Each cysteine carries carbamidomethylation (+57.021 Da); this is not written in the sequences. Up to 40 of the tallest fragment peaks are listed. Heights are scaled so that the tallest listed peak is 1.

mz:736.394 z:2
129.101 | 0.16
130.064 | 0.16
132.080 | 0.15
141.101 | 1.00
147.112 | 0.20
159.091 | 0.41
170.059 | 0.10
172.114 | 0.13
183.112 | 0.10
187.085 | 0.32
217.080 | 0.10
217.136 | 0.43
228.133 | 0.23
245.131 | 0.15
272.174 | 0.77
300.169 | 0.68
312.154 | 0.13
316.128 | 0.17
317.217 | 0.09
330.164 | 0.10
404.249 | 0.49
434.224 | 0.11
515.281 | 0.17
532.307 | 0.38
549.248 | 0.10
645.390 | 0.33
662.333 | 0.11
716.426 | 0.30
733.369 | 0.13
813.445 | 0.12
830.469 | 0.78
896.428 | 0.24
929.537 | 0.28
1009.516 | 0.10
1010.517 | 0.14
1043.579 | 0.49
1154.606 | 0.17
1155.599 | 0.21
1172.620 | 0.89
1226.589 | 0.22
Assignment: LWENVNALQSGLK, probability 99%
PTMs: none
Chemical formula: C66H106N18O20
Intensity explained: 61%
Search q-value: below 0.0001
Protein match: 8-amino-7-oxononanoate synthase (Fjoh_2419, A5FH75)
Species: Flavobacterium johnsoniae
Measured neutral mass: 1470.773 Da
Residues whose order the peaks leave open: L1-W2, G11-L12
Peak labels:
| m/z | ion |
|---|---|
| 147.11 | y1 |
| 317.22 | y3 |
| 404.25 | y4 |
| 532.31 | y5 |
| 645.39 | y6 |
| 716.43 | y7 |
| 830.47 | y8 |
| 929.54 | y9 |
| 1043.58 | y10 |
| 1172.62 | y11 |
| 300.17 | b2 |
| 129.10 | y1-H2O |
| 515.28 | y5-NH3 |
| 813.45 | y8-NH3 |
| 1154.61 | y11-H2O |
| 272.17 | a2 |
| 316.13 | int WE |
| 159.09 | W immonium |

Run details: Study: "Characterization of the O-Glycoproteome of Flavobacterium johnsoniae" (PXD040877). The origin of the sample is Flavobacterium johnsoniae UW101. Recorded for this sample: strain: UW101; material: soluble fraction; extract: SDS-PAGE gel bands, trypsin digest. Proteins were digested with trypsin. MS used: Orbitrap Fusion Lumos.